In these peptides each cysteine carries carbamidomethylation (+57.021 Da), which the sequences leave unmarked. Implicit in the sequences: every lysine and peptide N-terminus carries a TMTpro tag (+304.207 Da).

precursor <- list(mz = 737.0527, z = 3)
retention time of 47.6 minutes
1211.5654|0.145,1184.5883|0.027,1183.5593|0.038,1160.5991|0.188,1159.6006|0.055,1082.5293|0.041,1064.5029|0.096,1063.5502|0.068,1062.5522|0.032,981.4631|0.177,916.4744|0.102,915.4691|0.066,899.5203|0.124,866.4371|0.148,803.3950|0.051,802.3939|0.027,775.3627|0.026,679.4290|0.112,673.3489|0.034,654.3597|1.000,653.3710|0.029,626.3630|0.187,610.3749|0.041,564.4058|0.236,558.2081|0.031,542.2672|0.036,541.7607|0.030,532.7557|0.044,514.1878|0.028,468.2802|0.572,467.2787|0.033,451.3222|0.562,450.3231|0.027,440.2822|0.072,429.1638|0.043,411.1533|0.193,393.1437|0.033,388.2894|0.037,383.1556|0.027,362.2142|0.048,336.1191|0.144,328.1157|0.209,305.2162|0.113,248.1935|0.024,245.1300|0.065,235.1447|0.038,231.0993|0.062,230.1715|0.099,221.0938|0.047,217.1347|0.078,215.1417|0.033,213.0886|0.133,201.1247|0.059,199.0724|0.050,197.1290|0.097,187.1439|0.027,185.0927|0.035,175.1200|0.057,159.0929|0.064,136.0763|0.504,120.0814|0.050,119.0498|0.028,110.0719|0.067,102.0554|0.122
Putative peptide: YWPDDTEVYGDIK 99%
PTMs: only the fixed ones
Elemental formula: C90[13C]14H151N17[15N]4O31
Monoisotopic mass: 2208.1236 Da
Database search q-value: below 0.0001
Organism: Mus musculus
Order taken from the database: P3-D4, Y9-G10
Ion assignments: 102.06 [Imm-E], 136.08 [Imm-Y], 159.09 [Imm-W], 185.09 [int(PD-CO)], 213.09 [int(PD)], 221.09 [int(YG)], 231.10 [int(TE)], 305.22 [whole tag], 328.12 [int(PDD)], 336.12 [int(YGD)], 429.16 [int(PDDT)], 440.28 [a1], 451.32 [y1], 468.28 [b1], 558.21 [int(PDDTE)], 564.41 [y2], 626.36 [a2], 654.36 [b2], 679.43 [y3], 866.44 [b4], 899.52 [y5], 981.46 [b5], 1064.50 [b6-H2O], 1082.53 [b6], 1183.56 [a7], 1211.57 [b7]

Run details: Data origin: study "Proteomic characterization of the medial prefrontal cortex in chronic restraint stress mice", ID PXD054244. Derived from Mus musculus. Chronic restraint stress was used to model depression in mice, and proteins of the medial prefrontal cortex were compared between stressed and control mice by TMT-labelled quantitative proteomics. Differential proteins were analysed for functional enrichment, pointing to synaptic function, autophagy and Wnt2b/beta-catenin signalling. Recorded for this sample: material: medial prefrontal cortex. Protein cleavage by trypsin. MS/MS acquired on Orbitrap Fusion Lumos.